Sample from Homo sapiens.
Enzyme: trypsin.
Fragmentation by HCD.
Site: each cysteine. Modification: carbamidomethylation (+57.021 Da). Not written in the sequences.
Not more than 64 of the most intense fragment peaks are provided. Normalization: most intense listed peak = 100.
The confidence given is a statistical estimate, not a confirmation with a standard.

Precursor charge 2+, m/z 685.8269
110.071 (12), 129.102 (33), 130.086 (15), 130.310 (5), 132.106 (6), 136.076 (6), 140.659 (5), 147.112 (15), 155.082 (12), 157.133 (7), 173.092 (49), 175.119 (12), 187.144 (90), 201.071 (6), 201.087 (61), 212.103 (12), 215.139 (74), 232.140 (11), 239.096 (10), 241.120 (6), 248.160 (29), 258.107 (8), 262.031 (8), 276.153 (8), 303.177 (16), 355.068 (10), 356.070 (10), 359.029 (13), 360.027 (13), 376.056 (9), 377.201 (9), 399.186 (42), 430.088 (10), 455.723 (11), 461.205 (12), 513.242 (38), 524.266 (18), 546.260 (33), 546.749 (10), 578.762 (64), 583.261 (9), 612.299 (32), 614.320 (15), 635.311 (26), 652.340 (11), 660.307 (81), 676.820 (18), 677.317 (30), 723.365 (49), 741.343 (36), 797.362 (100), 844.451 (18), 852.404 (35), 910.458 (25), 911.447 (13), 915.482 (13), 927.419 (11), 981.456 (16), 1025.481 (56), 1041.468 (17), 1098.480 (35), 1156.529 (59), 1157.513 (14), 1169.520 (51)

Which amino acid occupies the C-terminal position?
Arginine, R.

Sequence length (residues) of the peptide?
Length: 12 residues.

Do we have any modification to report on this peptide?
Yes, the following: deamidation on N4.

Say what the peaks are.
175.12 = y1 | 232.14 = y2 | 303.18 = y3 | 546.26 = y5 | 660.31 = y6 | 797.36 = y7 | 399.19 = y7²⁺ | 910.46 = y8 | 455.72 = y8²⁺ | 1025.48 = y9 | 513.24 = y9²⁺ | 1156.53 = y10 | 578.76 = y10²⁺ | 635.31 = y11²⁺ | 215.14 = b2 | 461.21 = b4 | 187.14 = a2 | 676.82 = prec-H2O²⁺ | 677.32 = prec-NH3²⁺ | 173.09 = int(EA-CO) | 201.09 = int(EA) | 258.11 = int(EAG) | 110.07 = imm H

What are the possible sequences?
TLMN(deam)LHNNEAGR 0.99

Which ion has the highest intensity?
That's y7 at m/z 797.362, in other words the last 7 residues (HNNEAGR), charge 1+.

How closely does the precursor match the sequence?
Using the theoretical m/z of 685.8277, one obtains an error of -1.2 ppm.